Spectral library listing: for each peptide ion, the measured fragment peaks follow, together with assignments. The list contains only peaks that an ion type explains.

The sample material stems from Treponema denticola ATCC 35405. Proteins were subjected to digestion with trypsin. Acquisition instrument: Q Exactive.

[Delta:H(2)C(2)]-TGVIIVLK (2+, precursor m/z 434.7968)
<pre>
129.10[85.5] = y1-H2O
130.09[50.0] = y1-NH3
147.11[70.1] = y1
157.10[52.5] = a2
185.09[100.0] = b2
185.16[28.7] = internal VI-CO
199.18[27.9] = internal II-CO
213.16[42.3] = internal VI
227.17[53.2] = internal II
242.19[10.8] = y2-H2O
256.16[20.3] = a3
260.20[63.4] = y2
270.18[33.0] = internal GVI
284.16[70.9] = b3
326.24[53.4] = internal VII
359.26[40.6] = y3
369.25[14.1] = a4
383.26[20.7] = internal GVII
397.24[40.7] = b4
472.35[29.2] = y4
585.43[46.0] = y5
741.52[13.3] = y7
</pre>
Match confidence: 0.90

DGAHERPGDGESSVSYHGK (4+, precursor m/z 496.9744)
<pre>
129.10[100.0] = y1-H2O
130.09[25.4] = y1-NH3
136.08[37.9] = Y immonium
147.11[27.6] = y1
173.06[25.9] = b2
195.09[31.6] = internal HG
204.13[29.7] = y2
301.13[20.4] = internal YH
323.18[10.5] = y3-H2O
341.19[59.0] = y3
370.15[27.2] = internal SYH-H2O
381.15[15.3] = b4
388.16[35.1] = internal SYH
468.20[22.3] = b9 2+
504.25[10.7] = y4
552.72[11.6] = b11-NH3 2+
561.23[52.1] = b11 2+
591.29[69.4] = y5
595.74[38.5] = b12-H2O 2+
604.75[27.1] = b12 2+
639.26[21.8] = b13-H2O 2+
666.30[18.4] = b6
</pre>
Match confidence: 0.99